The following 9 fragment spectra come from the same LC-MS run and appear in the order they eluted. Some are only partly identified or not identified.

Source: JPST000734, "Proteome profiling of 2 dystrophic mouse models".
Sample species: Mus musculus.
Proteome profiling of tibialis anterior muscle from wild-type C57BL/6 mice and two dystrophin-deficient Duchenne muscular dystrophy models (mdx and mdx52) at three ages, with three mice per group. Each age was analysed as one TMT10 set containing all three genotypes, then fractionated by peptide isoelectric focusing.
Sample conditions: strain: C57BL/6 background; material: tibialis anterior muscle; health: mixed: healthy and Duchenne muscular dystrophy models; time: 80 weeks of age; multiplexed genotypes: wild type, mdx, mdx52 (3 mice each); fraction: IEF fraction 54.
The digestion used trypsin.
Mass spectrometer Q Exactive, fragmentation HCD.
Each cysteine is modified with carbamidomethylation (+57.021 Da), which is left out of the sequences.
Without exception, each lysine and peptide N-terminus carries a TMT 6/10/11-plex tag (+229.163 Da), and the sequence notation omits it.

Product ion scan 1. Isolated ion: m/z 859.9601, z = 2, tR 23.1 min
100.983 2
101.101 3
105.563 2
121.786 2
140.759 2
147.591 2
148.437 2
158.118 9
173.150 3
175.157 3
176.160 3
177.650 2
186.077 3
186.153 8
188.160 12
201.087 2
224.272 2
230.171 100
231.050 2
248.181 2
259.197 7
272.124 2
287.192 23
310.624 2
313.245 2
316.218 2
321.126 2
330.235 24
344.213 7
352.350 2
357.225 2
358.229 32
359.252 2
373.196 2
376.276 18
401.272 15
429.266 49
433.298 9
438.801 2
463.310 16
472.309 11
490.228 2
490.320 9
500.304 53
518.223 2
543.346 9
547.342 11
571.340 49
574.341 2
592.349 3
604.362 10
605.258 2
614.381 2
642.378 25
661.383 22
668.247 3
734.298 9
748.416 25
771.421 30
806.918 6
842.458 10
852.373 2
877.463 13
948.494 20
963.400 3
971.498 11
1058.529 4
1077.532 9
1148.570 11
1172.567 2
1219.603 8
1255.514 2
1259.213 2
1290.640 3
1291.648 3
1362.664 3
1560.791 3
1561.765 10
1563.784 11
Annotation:
* 376.276 = y1+ +K
* 433.298 = y2+ +G
* 490.320 = y3+ +G
* 547.342 = y4+ +G
* 604.362 = y5+ +G
* 661.383 = y6+ +G
* 748.416 = y7+ +S
* 877.463 = y8+ +E
* 948.494 = y9+ +A
* 1077.532 = y10+ +E
* 1148.570 = y11+ +A
* 1219.603 = y12+ +A
* 1290.640 = y13+ +A
* 287.192 = b1+ +G
* 358.229 = b2+ +A
* 429.266 = b3+ +A
* 500.304 = b4+ +A
* 571.340 = b5+ +A
* 642.378 = b6+ +A
* 771.421 = b7+ +E
* 842.458 = b8+ +A
* 971.498 = b9+ +E
* 1058.529 = b10+ +S
* 1172.567 = b12+ +GG
* 359.252 = y1-NH3+
* 472.309 = y3-H2O+
* 259.197 = a1+
* 330.235 = a2+
* 401.272 = a3+
* 543.346 = a5+
* 614.381 = a6+
* 201.087 = internal AE
* 272.124 = internal AAE
* 230.171 = tag ion
* 1291.648 = y13+ 13C
Sequences that fit: {"GAAAAAEAESGGGGGK": "high, 99%"}
Calculated mass: 1717.9001 Da
Bonds covered: 15 of 15
Measured neutral mass: 1717.906 Da

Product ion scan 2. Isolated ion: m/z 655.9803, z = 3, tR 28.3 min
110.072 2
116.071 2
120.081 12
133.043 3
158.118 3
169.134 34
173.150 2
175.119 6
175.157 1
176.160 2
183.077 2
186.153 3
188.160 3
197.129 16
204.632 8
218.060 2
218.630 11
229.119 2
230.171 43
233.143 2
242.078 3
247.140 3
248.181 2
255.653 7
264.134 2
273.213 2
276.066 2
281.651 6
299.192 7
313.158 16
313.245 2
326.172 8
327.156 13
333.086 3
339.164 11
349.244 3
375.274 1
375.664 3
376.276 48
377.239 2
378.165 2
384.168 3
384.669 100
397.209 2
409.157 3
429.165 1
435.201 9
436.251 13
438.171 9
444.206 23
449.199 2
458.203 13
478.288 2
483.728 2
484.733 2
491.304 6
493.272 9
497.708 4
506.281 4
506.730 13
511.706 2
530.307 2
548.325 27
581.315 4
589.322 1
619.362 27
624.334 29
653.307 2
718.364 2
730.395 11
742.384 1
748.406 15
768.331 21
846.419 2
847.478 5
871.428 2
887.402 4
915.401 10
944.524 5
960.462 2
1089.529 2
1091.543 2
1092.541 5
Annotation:
* 376.276 = y1+ +K
* 491.304 = y2+ +D
* 548.325 = y3+ +G
* 619.362 = y4+ +A
* 748.406 = y5+ +E
* 847.478 = y6+ +V
* 944.524 = y7+ +P
* 438.171 = b5++
* 511.706 = b6++ +F
* 730.395 = y5-H2O+
* 429.165 = b5-H2O++
* 326.172 = internal PVE
* 333.086 = internal GCD
* 397.209 = internal PVEA
* 110.072 = imm. H
* 120.081 = imm. F
* 133.043 = imm. C(cam)
* 230.171 = tag ion
Sequences that fit: {"CH[Oxidation]GCDFPVEAGDK": "medium, 65%"}
Measured neutral mass: 1964.919 Da

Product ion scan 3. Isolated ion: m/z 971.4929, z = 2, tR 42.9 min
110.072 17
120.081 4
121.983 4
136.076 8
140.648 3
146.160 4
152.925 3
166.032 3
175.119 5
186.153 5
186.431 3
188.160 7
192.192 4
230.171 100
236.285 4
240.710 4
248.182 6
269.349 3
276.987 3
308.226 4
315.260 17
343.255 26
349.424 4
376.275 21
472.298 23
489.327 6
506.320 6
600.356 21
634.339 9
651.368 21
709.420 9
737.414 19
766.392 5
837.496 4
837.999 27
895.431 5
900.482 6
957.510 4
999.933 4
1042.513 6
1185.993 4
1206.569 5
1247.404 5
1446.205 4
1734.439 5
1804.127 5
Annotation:
* 376.275 = y1+ +K
* 651.368 = y3+ +W[Dioxidation]G
* 766.392 = y4+ +D
* 895.431 = y5+ +E
* 1042.513 = y6+ +F
* 343.255 = b1+ +I
* 472.298 = b2+ +E
* 600.356 = b3+ +Q
* 737.414 = b4+ +H
* 900.482 = b5+ +Y
* 634.339 = y3-NH3+
* 315.260 = a1+
* 709.420 = a4+
* 110.072 = imm. H
* 120.081 = imm. F
* 136.076 = imm. Y
* 230.171 = tag ion
Sequences that fit: {"IEQHYFEDW[Dioxidation]GK": "fairly high, 90%"}
Calculated mass: 1940.9674 Da
Bonds covered: 9 of 10
Measured neutral mass: 1940.971 Da

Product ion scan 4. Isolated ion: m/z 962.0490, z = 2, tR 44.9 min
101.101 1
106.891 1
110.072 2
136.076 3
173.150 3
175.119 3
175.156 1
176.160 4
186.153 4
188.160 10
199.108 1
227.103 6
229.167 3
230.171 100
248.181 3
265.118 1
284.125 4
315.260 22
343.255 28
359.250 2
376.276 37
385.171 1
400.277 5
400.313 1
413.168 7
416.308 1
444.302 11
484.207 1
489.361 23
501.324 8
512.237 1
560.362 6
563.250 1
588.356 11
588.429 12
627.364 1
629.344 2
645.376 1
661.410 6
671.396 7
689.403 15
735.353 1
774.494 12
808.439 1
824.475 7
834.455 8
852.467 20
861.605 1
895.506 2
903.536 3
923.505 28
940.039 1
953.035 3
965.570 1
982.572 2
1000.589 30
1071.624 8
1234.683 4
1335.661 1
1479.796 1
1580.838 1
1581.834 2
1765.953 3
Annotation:
* 376.276 = y1+ +K
* 489.361 = y2+ +L
* 588.429 = y3+ +V
* 774.494 = y5+ +GE
* 903.536 = y6+ +E
* 1000.589 = y7+ +P
* 1071.624 = y8+ +A
* 1234.683 = y9+ +Y
* 1479.796 = y12+ +GST
* 1580.838 = y13+ +T
* 343.255 = b1+ +I
* 444.302 = b2+ +T
* 501.324 = b3+ +G
* 588.356 = b4+ +S
* 689.403 = b5+ +T
* 852.467 = b6+ +Y
* 923.505 = b7+ +A
* 1335.661 = b11+
* 359.250 = y1-NH3+
* 982.572 = y7-H2O+
* 671.396 = b5-H2O+
* 834.455 = b6-H2O+
* 315.260 = a1+
* 416.308 = a2+
* 560.362 = a4+
* 661.410 = a5+
* 824.475 = a6+
* 895.506 = a7+
* 953.035 = precursor-H2O++
* 199.108 = internal PE-CO
* 227.103 = internal PE
* 265.118 = internal TY
* 284.125 = internal PEG
* 413.168 = internal PEGE
* 512.237 = internal PEGEV
* 136.076 = imm. Y
* 230.171 = tag ion
* 1581.834 = y13+ 13C
Sequences that fit: {"ITGSTYAPEGEVLK": "high, 99%"}
Calculated mass: 1922.0766 Da
Bonds covered: 12 of 13
Measured neutral mass: 1922.083 Da

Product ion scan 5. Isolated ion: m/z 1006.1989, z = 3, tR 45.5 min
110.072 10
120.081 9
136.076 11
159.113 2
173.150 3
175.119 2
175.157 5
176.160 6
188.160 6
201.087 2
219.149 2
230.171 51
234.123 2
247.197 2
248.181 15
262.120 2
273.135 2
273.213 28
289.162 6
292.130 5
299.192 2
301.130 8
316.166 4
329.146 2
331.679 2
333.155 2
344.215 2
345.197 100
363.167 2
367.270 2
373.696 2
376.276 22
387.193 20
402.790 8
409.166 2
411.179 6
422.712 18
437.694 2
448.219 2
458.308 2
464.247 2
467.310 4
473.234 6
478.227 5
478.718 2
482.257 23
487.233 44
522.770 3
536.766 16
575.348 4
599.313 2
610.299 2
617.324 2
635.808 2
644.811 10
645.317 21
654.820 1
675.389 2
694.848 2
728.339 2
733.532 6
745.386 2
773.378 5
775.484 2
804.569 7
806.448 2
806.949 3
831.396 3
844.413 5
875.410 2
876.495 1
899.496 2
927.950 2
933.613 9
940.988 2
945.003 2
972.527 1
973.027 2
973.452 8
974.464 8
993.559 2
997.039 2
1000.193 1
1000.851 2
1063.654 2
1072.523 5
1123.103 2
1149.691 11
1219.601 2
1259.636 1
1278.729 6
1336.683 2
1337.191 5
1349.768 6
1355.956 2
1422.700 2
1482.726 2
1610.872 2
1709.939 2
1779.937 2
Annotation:
* 376.276 = y1+ +K
* 733.532 = y2+ +K
* 367.270 = y2++
* 804.569 = y3+ +A
* 402.790 = y3++
* 933.613 = y4+ +E
* 467.310 = y4++
* 1149.691 = y6+ +SE
* 575.348 = y6++
* 1278.729 = y7+ +E
* 1349.768 = y8+ +A
* 675.389 = y8++
* 1610.872 = y10+ +NF
* 1709.939 = y11+ +V
* 972.527 = y13++ +FS
* 345.197 = b1+ +N[Deamidated]
* 482.257 = b2+ +H
* 645.317 = b3+ +Y
* 773.378 = b4+ +Q
* 387.193 = b4++
* 844.413 = b5+ +A
* 422.712 = b5++
* 973.452 = b6+ +E
* 487.233 = b6++
* 1072.523 = b7+ +V
* 536.766 = b7++
* 1219.601 = b8+ +F
* 610.299 = b8++
* 458.308 = y4-H2O++
* 1779.937 = y12-NH3+
* 464.247 = b2-H2O+
* 478.227 = b6-H2O++
* 478.718 = b6-NH3++
* 644.811 = b9-H2O++
* 617.324 = a3+
* 745.386 = a4+
* 1000.193 = precursor-NH3+++
* 201.087 = internal AE
* 234.123 = internal NF-CO
* 262.120 = internal NF
* 273.135 = internal HY-CO
* 292.130 = internal YQ
* 301.130 = internal HY
* 329.146 = internal QAE
* 333.155 = internal NFA
* 363.167 = internal YQA
* 448.219 = internal FSVN
* 110.072 = imm. H
* 120.081 = imm. F
* 136.076 = imm. Y
* 230.171 = tag ion
* 973.027 = y13++ 13C
Sequences that fit: {"N[Deamidated]HYQAEVFSVNFAESEEAKK isolated at M+1": "fairly high, 90%"}
Calculated mass: 3014.5594 Da
Bonds covered: 17 of 19
Measured neutral mass: 3015.575 Da (M+1 peak)

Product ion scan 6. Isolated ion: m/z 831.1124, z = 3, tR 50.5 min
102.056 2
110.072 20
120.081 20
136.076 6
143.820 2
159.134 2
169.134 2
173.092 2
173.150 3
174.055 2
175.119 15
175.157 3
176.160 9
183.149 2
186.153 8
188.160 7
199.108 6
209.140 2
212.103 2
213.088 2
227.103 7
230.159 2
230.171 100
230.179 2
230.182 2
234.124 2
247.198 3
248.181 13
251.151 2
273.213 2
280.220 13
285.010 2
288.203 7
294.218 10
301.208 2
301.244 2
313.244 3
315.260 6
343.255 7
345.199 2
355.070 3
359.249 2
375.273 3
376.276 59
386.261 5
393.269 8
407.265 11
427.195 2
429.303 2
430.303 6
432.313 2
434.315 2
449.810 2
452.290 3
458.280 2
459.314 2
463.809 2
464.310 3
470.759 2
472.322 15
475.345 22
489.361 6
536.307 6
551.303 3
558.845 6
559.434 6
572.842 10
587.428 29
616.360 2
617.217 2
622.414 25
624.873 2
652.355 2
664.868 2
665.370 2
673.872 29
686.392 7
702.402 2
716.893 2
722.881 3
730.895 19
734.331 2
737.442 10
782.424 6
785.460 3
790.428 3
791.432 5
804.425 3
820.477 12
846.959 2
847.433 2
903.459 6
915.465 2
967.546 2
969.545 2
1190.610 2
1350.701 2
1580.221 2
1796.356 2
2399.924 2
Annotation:
* 376.276 = y1+ +K
* 475.345 = y2+ +V
* 622.414 = y3+ +F
* 737.442 = y4+ +D
* 587.428 = b1+ +K
* 294.218 = b1++
* 407.265 = b3++ +PE
* 463.809 = b4++ +L
* 572.842 = b5++ +W[Dioxidation]
* 616.360 = b6++ +S
* 673.872 = b7++ +D
* 730.895 = b8++ +N
* 804.425 = b9++ +F
* 359.249 = y1-NH3+
* 820.477 = y5-CH4SO+
* 967.546 = y6-CH4SO+
* 664.868 = b7-H2O++
* 559.434 = a1+
* 102.056 = imm. E
* 120.081 = imm. F
* 230.171 = tag ion
* 665.370 = b7-H2O++ 13C
Sequences that fit: {"KPELW[Dioxidation]SDNFM[Oxidation]DFVK": "fairly high, 90%"}
Calculated mass: 2490.3073 Da
Bonds covered: 12 of 13
Measured neutral mass: 2490.315 Da

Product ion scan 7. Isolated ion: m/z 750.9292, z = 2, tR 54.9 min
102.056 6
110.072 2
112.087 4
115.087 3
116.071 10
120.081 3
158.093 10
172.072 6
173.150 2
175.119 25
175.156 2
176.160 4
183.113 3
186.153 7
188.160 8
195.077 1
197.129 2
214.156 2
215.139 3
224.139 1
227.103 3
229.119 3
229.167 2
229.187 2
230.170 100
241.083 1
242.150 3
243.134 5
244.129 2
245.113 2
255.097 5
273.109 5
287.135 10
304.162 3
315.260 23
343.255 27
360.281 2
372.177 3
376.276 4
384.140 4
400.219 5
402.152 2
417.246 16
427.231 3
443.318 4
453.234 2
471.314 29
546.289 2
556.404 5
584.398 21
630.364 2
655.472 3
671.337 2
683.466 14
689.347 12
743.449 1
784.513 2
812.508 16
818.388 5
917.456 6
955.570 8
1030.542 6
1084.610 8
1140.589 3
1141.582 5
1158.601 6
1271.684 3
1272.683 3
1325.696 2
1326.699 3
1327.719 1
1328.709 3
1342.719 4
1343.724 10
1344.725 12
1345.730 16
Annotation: -
Sequences that fit: unassigned
Measured neutral mass: 1499.844 Da

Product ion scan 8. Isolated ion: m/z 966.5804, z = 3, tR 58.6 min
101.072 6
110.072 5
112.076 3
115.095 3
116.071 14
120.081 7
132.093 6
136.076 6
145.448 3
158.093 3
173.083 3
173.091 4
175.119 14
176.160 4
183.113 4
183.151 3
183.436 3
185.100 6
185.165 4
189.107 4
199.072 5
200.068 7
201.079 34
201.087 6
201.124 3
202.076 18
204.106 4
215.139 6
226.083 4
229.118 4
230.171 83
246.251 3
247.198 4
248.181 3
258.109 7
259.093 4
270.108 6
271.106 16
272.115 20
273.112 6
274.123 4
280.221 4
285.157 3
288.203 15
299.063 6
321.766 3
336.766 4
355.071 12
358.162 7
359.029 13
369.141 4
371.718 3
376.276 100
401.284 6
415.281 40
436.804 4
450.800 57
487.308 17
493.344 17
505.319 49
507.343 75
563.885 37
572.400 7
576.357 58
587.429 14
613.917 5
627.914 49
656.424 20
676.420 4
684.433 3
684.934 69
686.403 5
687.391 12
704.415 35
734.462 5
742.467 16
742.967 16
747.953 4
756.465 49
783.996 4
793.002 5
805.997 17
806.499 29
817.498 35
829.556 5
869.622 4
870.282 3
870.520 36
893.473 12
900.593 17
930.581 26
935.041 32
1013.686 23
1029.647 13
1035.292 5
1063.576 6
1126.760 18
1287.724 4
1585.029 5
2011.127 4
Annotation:
* 376.276 = y1+ +K
* 505.319 = y2+ +E
* 576.357 = y3+ +A
* 704.415 = y4+ +Q
* 817.498 = y5+ +L
* 930.581 = y6+ +I
* 1029.647 = y7+ +V
* 587.429 = b1+ +K
* 829.556 = b3+ +LE
* 415.281 = b3++
* 900.593 = b4+ +A
* 450.800 = b4++
* 1013.686 = b5+ +L
* 507.343 = b5++
* 1126.760 = b6+ +L
* 563.885 = b6++
* 627.914 = b7++ +Q
* 656.424 = b8++ +G
* 684.934 = b9++ +G
* 756.465 = b10++ +E[Methyl]
* 805.997 = b11++ +V
* 870.520 = b12++ +E
* 935.041 = b13++ +E
* 487.308 = y2-H2O+
* 686.403 = y4-H2O+
* 687.391 = y4-NH3+
* 676.420 = b9-NH3++
* 747.953 = b10-NH3++
* 173.091 = internal EA-CO
* 201.087 = internal EA
* 201.124 = internal VE-CO
* 229.118 = internal VE
* 258.109 = internal GGE[Methyl]
* 259.093 = internal EE
* 358.162 = internal VEE
* 101.072 = imm. Q
* 230.171 = tag ion
* 806.499 = b11++ 13C
Sequences that fit: {"KLEALLQGGE[Methyl]VEEVILQAEK": "fairly high, 90%"}
Calculated mass: 2896.7094 Da
Bonds covered: 18 of 19
Measured neutral mass: 2896.719 Da

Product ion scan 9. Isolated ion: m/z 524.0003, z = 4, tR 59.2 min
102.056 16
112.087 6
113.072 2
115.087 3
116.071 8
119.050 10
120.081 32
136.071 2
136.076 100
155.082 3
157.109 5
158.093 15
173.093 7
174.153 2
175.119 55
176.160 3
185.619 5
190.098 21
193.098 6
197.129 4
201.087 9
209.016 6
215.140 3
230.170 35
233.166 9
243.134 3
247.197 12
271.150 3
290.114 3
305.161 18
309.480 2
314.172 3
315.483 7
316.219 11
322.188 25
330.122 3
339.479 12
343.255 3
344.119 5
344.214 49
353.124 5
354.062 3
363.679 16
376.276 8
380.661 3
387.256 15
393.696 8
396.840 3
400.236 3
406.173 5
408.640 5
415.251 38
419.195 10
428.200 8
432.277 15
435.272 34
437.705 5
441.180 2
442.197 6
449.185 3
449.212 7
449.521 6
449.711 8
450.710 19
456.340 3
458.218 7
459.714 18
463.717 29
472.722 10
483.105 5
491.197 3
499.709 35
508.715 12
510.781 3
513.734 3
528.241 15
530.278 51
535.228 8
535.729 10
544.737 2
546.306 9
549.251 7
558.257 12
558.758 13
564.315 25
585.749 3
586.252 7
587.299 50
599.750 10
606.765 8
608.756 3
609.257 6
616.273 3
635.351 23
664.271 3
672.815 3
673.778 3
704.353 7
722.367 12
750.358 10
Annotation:
* 175.119 = y1+ +R
* 322.188 = y2+ +F
* 435.272 = y3+ +I
* 564.315 = y4+ +E
* 635.351 = y5+ +A
* 458.218 = y7++ +E[Cation:Ca]L
* 558.257 = y9++ +AE
* 344.214 = b1+ +N
* 415.251 = b2+ +A
* 530.278 = b3+ +D
* 587.299 = b4+ +G
* 750.358 = b5+ +Y
* 157.109 = y1-H2O+
* 158.093 = y1-NH3+
* 305.161 = y2-NH3+
* 546.306 = y4-H2O+
* 449.212 = y7-H2O++
* 513.734 = y8-H2O++
* 549.251 = y9-H2O++
* 606.765 = y10-H2O++
* 316.219 = a1+
* 387.256 = a2+
* 722.367 = a5+
* 173.093 = internal AE-CO
* 201.087 = internal AE
* 215.140 = internal EI-CO
* 243.134 = internal EI
* 314.172 = internal LAE
* 483.105 = internal DAEE[Cation:Ca]
* 102.056 = imm. E
* 112.087 = imm. R-NH3
* 120.081 = imm. F
* 136.076 = imm. Y
* 230.170 = tag ion
* 449.711 = y7-H2O++ 13C
* 558.758 = y9++ 13C
Sequences that fit: {"NADGYIDAEELAEIFR, carrying a calcium ion in place of two protons (+37.947 Da) at an undetermined site": "fairly high, 90%"}
Measured neutral mass: 2091.972 Da